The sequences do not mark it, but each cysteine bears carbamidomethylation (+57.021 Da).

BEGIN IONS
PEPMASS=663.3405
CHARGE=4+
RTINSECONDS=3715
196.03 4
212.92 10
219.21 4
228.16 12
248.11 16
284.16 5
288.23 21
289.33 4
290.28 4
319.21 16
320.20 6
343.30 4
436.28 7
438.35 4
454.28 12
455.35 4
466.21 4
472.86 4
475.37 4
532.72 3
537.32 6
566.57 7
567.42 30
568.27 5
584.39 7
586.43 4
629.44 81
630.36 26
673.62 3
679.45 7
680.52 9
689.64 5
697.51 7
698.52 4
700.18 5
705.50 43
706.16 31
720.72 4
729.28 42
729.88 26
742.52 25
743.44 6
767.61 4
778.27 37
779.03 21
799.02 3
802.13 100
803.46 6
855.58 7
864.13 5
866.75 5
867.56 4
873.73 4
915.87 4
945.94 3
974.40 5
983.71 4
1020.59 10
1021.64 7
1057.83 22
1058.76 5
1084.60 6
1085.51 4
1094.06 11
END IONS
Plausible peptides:
  SCAFAPADVTSEKDVQAALTLAKEK	0.99
Modified residues: only the fixed ones
Precursor mass error: +0.3 ppm
Backbone bonds with an ion: 9 of 24
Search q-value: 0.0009
From protein: 3-hydroxyacyl-CoA dehydrogenase type-2 (HSD17B10, A0A8D1WB63)
Location: 89-113
Order taken from the database: S1-C2, P6-V9, S11-A17, A18-L19, T20-L21, A22-K25
Interpreted peaks:
* 248.11 = b2
* 319.21 = b3
* 466.21 = b4
* 475.37 = y4
* 537.32 = b5
* 689.64 = y6
* 705.50 = b7 or y20³⁺
* 729.28 = y21³⁺
* 778.27 = y22³⁺
* 802.13 = y23³⁺
* 866.75 = y16²⁺
* 873.73 = y8
* 1020.59 = b10
* 1021.64 = b10 isotope
* 1057.83 = y20²⁺

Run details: Taxon: Sus scrofa domesticus. Conditions of this sample: strain: Pietrain; material: epididymal spermatozoa; health: mature fertile; fraction: gel band 14; extract: SDS extraction, SDS-PAGE in-gel tryptic digest. The protein sample was treated with trypsin for digestion. The peptide ions were fragmented by CID; the mass spectrometer was LTQ Orbitrap Velos. Fragment tolerance: 0.5 m/z.